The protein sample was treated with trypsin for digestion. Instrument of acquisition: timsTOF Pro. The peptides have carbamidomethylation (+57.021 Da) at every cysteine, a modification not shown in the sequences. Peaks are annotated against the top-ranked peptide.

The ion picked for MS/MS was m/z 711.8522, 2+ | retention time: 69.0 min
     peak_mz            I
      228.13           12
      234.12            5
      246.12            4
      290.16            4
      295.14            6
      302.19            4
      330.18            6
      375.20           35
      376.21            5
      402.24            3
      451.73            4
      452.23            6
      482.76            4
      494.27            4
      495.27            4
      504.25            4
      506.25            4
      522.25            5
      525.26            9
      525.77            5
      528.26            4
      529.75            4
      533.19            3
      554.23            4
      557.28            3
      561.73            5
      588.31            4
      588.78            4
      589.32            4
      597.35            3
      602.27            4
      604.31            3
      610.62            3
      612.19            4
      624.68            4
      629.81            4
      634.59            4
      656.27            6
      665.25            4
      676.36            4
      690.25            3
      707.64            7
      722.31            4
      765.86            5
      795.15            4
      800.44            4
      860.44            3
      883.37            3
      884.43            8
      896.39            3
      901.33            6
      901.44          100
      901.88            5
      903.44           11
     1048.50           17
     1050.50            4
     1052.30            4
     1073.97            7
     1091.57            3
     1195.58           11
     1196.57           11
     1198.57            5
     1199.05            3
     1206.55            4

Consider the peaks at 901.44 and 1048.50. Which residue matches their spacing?
The two peaks differ by 147.06; this matches phenylalanine (F), residue mass 147.07.

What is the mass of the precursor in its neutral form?
1421.690 Da, i.e. (m/z − 1.00728) × 2.

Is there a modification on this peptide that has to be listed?
No, none.

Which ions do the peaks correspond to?
y3 +LNR at 402.24, y4 +W at 588.31, y7 +PES at 901.44, y8 +F at 1048.50, y9 +F at 1195.58, b2 +IN at 228.13, b3 +F at 375.20, b4 +F at 522.25, y7-NH3 at 884.43, b4-H2O at 504.25, a4 at 494.27, y9 iso1 at 1196.57

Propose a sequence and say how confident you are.
INFFPESWLNR, very strong

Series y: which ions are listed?
y3, y4, y7, y8 and y9.